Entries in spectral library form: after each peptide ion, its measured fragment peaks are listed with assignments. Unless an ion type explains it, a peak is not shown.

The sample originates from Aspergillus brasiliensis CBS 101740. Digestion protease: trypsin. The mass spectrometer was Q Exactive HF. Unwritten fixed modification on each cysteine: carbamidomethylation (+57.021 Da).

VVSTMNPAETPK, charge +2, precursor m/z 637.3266
129.102 15 y1-H2O
147.112 5 y1
171.149 100 a2
199.144 38 b2
244.165 7 y2
345.214 10 y3
369.214 5 b4-H2O
399.188 11 PAET internal
642.344 27 y6
756.384 12 y7
887.416 12 y8
988.465 12 y9
1075.504 46 y10
Probability: 0.99